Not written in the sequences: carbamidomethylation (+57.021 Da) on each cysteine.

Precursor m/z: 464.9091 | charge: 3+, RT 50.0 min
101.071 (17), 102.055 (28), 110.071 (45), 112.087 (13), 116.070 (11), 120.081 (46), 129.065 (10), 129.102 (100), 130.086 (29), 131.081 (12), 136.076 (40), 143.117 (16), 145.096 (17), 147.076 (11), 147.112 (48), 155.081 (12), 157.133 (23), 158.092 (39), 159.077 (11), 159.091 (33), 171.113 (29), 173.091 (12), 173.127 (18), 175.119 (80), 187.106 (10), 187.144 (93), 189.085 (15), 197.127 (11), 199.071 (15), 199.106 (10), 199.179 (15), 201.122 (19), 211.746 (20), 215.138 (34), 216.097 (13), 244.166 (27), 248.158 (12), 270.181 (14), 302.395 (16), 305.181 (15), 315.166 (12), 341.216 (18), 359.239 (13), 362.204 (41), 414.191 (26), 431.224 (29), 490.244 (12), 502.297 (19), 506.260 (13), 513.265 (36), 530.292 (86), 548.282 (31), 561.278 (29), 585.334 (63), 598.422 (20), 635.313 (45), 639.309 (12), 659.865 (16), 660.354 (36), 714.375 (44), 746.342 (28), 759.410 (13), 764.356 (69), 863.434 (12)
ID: KSTNVVESWGGTK (99%)
Chemical formula: C60H97N17O21
Precursor error: +0.7 ppm
Explained intensity: 38%
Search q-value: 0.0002
Precursor neutral mass: 1391.705 Da
Labelled peaks: 129.102 is y1-H2O, 530.292 is b5, 764.356 is y7, 147.112 is y1, 635.313 is y6, 362.204 is y4, 513.265 is b5-NH3, 548.282 is y5, 130.086 is y1-NH3, 431.224 is b4, 102.055 is imm E, 746.342 is y7-H2O, 502.297 is a5, 305.181 is y3, 216.097 is GGT internal, 315.166 is TNV internal, 173.091 is y4-NH3^2, 248.158 is y2, 116.070 is y2-NH3^2, 199.106 is b2-NH3

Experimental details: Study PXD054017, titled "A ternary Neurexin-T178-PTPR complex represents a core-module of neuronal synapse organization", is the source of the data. The study covers Mus musculus and Rattus norvegicus. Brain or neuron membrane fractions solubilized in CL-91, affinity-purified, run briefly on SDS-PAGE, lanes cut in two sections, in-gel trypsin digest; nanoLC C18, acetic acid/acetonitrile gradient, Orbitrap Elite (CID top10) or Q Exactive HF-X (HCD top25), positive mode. Sample details: material: brain membrane fraction; treatment: none (input membranes); method: Q Exactive HF-X, HCD top25. Proteins were digested with trypsin. Tandem mass spectra were obtained by HCD.